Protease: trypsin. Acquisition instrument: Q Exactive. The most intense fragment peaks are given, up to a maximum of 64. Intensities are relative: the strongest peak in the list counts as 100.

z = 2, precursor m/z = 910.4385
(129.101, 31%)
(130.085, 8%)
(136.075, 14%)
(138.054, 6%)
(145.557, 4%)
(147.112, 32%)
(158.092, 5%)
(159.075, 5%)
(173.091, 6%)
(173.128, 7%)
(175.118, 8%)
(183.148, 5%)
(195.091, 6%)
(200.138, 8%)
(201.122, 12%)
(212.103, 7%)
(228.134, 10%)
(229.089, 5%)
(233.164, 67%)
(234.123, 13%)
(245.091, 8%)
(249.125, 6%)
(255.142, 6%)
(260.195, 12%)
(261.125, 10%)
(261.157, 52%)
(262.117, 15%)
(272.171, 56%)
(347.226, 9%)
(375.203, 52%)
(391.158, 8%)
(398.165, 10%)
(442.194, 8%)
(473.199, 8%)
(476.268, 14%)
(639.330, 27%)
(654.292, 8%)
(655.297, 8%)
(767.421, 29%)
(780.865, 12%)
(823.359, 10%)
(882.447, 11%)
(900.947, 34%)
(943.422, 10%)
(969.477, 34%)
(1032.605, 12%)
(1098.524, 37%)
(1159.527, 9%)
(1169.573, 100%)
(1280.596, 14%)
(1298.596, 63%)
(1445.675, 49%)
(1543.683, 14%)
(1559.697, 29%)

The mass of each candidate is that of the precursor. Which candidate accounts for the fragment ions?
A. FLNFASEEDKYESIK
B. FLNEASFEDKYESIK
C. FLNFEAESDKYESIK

C

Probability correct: 0.99
Peak labels: 129.10 -> y1-H2O | 130.09 -> y1-NH3 | 136.08 -> immonium Y | 147.11 -> y1 | 173.13 -> internal SI-CO | 200.14 -> internal LN-CO | 201.12 -> internal SI | 228.13 -> internal LN | 233.16 -> a2 | 234.12 -> internal NF-CO | 260.20 -> y2 | 261.16 -> b2 | 262.12 -> internal NF | 347.23 -> y3 | 375.20 -> b3 | 391.16 -> internal NFE | 476.27 -> y4 | 639.33 -> y5 | 767.42 -> y6 | 882.45 -> y7 | 969.48 -> y8 | 1098.52 -> y9 | 1169.57 -> y10 | 1280.60 -> y11-H2O | 1298.60 -> y11 | 1445.68 -> y12 | 1559.70 -> y13